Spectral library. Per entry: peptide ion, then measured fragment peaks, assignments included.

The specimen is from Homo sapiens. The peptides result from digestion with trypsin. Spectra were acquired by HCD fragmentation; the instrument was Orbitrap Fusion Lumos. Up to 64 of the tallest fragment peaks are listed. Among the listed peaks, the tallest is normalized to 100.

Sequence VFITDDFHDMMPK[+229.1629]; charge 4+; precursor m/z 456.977
110.0710	8	imm(H)
120.0806	42	imm(F)
178.3285	5	?
187.1437	2	internal IT-CO
215.1388	3	internal IT
219.1489	51	a2
230.1700	25	tag ion
233.1646	10	internal FI-CO
237.1677	24	y2(2+)
247.1440	23	b2
253.0931	11	internal HD
261.1597	2	internal FI
285.1345	3	internal FH
301.2071	7	?
313.2443	2	?
332.1089	3	internal TDD
343.2547	4	?
344.2109	3	?
344.2545	6	?
360.2279	2	b3
366.1267	2	?
372.2447	10	?
375.2748	2	?
376.2760	51	y1
384.1335	2	internal HDM
386.2599	5	?
400.1619	9	internal DFH
414.2916	2	?
422.6781	2	?
429.2994	4	?
430.2856	2	?
472.3257	4	?
473.3288	100	y2
487.2001	2	?
494.2519	2	y6(2+)
515.1872	8	internal DDFH
588.2415	3	?
604.3667	3	y3
616.2355	4	?
630.2155	10	?
640.4212	4	?
644.3743	5	?
701.3267	2	?
713.2530	2	?
715.4111	9	?
729.3207	3	?
731.2622	33	?
733.3356	2	y10(2+)
735.4093	3	y4
761.2566	2	?
774.3079	3	?
786.3065	2	?
814.4792	2	?
826.3330	3	?
834.3088	2	?
844.3444	30	?
850.4368	5	y5
862.3036	9	?
887.3885	4	?
899.3868	2	?
947.3940	2	?
975.3846	7	?
991.4130	7	?
1090.4780	3	b9
ID confidence: 99%

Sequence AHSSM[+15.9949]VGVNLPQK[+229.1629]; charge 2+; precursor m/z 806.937
110.0712	10	imm(H)
121.9838	3	?
132.3587	3	?
150.8873	4	?
166.0604	6	?
175.1173	6	?
178.3222	57	?
178.3413	13	?
181.1075	7	a2
185.4913	5	?
191.0881	5	?
192.0759	10	?
197.0258	5	?
209.1028	45	b2
225.0966	5	internal HS
230.1698	22	tag ion
251.1512	5	?
278.1238	7	b3-H2O
279.5584	5	?
282.5522	5	?
295.1661	5	?
296.1358	12	b3
322.1100	6	?
365.1564	8	b4-H2O
376.2755	17	y1
504.3407	6	y2
530.2066	6	b5
601.2797	9	a6
601.3871	100	y3
629.2648	6	b6
660.4370	5	?
714.4691	18	y4
733.8959	7	?
742.9016	6	?
774.9359	10	p-CH4SO(2+)
798.4351	7	p-NH3(2+)
828.5136	15	y5
927.5756	6	y6
935.0919	5	?
984.6008	32	y7
1083.6539	6	y8
1099.4161	6	?
1253.7466	8	y10-CH4SO
1340.7661	12	y11-CH4SO
ID confidence: 99%

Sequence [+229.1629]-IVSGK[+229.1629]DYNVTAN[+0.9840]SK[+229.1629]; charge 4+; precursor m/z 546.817
120.0806	3	?
136.0755	15	imm(Y)
145.0969	6	internal TA-CO
173.0920	2	internal TA
175.1185	2	?
178.3348	4	?
201.1233	2	internal VT
230.1702	17	tag ion
244.1580	3	?
251.1017	3	?
274.1873	11	?
278.1134	2	internal YN
280.6651	2	y3-H2O(2+)
315.2604	3	a1
325.1898	2	y4(2+)
343.2548	9	b1
376.2760	21	y1
442.3228	8	b2
447.3124	2	?
458.3242	2	?
463.3078	42	y2
472.3208	13	b5(2+)
478.9502	5	?
486.6185	2	?
506.9566	6	?
512.6303	2	?
512.9681	2	?
515.3017	2	?
520.8297	4	b6-H2O(2+)
520.9755	2	?
529.3414	5	?
529.8342	72	b6(2+)
542.5665	2	p-NH3(4+)
543.2958	2	?
544.3234	2	?
560.3224	4	y3-H2O
561.3108	4	y3-NH3
574.3203	2	?
578.3342	50	y3
597.3645	5	?
611.3655	33	b7(2+)
619.8754	2	?
631.3589	4	y4-H2O
649.3714	33	y4
654.3899	16	?
659.8813	3	?
667.8848	3	?
668.3868	100	b8(2+)
703.9229	13	?
716.4254	2	?
717.9208	14	b9(2+)
732.4094	2	y5-H2O
733.3969	2	y5-NH3
743.4207	2	?
746.4337	3	?
750.4171	13	y5
759.4405	9	b10-H2O(2+)
768.4435	4	b10(2+)
820.4374	12	?
891.4539	2	?
938.5016	2	?
993.5172	3	?
1179.6432	2	?
1180.6486	3	?
ID confidence: 99%